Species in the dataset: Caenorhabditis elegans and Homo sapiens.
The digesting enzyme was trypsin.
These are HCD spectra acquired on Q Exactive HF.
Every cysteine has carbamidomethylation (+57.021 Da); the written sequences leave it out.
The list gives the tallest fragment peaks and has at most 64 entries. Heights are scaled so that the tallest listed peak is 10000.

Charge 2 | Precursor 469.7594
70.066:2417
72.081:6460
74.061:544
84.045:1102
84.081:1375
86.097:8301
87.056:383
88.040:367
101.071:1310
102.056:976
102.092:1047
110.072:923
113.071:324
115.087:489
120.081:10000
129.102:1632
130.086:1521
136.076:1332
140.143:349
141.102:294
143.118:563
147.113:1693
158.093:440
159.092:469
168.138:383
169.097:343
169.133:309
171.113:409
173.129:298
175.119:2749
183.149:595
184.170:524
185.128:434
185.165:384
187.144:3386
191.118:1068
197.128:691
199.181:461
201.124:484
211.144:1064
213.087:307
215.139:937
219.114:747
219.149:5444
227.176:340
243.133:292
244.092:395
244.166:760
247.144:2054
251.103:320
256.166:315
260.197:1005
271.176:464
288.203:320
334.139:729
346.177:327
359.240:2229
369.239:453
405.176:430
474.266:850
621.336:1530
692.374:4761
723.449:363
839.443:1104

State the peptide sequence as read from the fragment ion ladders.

The 2+ precursor at m/z 469.7594 corresponds to a neutral mass of 937.504 Da.

The y ladder begins at 19.018 (water plus a proton) and is read from the C-terminus:
y1 175.119: +156.101 = R
y2 288.203: +113.084 = L/I
y3 359.240: +71.037 = A
y4 474.266: +115.026 = D
y5 621.336: +147.070 = F
y6 692.374: +71.038 = A
y7 839.443: +147.069 = F
MH+ exceeds the last y ion by 99.07, corresponding to V

We match the spectrum to VFAFDALR, calculated mass 937.502 Da. The steps do not tell L from I, so the letters chosen there are not shown by the ladders.

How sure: 99%
Marked peaks: 72.081 [Imm-V], 86.097 [Imm-L/I], 88.040 [Imm-D], 120.081 [Imm-F], 158.093 [y(1)-NH3], 175.119 [y(1)], 185.128 [int. AL], 191.118 [int. FA-CO], 219.114 [int. FA], 219.149 [a(2)], 247.144 [b(2)], 271.176 [y(2)-NH3], 288.203 [y(2)], 334.139 [int. AFD], 359.240 [y(3)], 405.176 [int. AFDA], 474.266 [y(4)], 621.336 [y(5)], 692.374 [y(6)], 839.443 [y(7)]